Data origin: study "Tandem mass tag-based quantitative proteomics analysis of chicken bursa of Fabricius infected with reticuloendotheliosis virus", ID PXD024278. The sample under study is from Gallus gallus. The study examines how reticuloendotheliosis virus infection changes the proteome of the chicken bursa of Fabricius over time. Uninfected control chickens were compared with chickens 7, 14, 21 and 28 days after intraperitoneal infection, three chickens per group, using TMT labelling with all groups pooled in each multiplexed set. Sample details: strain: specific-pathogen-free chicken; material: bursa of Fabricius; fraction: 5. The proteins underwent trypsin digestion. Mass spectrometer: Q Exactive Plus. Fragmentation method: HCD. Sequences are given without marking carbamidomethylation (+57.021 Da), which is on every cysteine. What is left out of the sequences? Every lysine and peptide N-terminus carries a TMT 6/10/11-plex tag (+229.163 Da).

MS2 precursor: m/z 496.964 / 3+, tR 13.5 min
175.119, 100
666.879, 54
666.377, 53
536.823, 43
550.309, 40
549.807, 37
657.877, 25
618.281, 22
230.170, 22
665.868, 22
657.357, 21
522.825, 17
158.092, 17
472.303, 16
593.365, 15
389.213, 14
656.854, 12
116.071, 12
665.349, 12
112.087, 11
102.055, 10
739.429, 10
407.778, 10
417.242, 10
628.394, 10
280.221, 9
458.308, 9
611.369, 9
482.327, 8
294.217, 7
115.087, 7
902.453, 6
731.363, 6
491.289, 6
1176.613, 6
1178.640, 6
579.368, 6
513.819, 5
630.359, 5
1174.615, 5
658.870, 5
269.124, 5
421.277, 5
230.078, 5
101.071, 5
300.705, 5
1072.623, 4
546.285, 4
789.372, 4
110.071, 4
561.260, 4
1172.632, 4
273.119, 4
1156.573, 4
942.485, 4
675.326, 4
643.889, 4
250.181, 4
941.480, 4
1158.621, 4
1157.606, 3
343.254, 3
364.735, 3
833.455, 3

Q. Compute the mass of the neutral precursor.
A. It is 1487.870 Da, since (m/z − 1.00728) × 3 gives that value.

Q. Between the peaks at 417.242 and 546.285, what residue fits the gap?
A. The peaks are 129.043 apart, matching glutamate (E) with residue mass 129.043.

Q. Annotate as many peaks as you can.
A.
- 175.12: y1 +R
- 417.24: y3 +IE
- 546.29: y4 +E
- 675.33: y5 +E
- 789.37: y6 +N
- 902.45: y7 +L
- 294.22: b1^2 +K
- 407.78: b3^2 +LN
- 472.30: b4^2 +E
- 1072.62: b5 +E
- 536.82: b5^2
- 593.37: b6^2 +I
- 657.88: b7^2 +E
- 158.09: y1-NH3
- 491.29: precursor-NH3^3
- 102.06: imm(E)
- 112.09: imm(R-NH3)
- 230.17: intact tag

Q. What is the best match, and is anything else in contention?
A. {"KLNEEIER": "almost certain"}

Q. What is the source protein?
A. Serine/threonine-protein kinase MRCK beta (CDC42BPB, A0A8V0YK18), residues 490 to 497.

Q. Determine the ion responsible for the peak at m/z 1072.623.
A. The signal at m/z 1072.623 corresponds to b5, namely the first 5 residues (KLNEE), charge 1+.

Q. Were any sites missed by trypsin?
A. Yes; the enzyme missed 1, after K1.

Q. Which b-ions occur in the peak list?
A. b1, b3, b4, b5, b6 and b7.